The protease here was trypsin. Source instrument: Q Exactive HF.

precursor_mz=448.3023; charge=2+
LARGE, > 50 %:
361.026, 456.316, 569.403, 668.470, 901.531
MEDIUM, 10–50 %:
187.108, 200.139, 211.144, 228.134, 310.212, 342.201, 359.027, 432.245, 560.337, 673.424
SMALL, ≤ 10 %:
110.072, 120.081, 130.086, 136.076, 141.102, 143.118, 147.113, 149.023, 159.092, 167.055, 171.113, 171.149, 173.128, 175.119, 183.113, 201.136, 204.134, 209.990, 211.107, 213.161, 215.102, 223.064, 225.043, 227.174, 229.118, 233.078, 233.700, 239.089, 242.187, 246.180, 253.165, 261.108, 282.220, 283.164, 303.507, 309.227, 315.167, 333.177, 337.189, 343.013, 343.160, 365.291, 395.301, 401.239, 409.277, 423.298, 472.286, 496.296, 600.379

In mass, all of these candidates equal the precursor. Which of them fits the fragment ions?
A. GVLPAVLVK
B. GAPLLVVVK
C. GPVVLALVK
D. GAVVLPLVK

D, which is GAVVLPLVK. Per candidate, the matched b and y ions number 2 for A, 2 for B, 2 for C and 6 for D.

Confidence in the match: near certain, 98%
Ion assignments: 147.113 [y1], 246.180 [y2], 456.316 [y4], 569.403 [y5], 668.470 [y6], 228.134 [b3], 130.086 [y1-NH3], 200.139 [a3], 310.212 [internal VLP], 409.277 [internal VVLP], 423.298 [internal VLPL]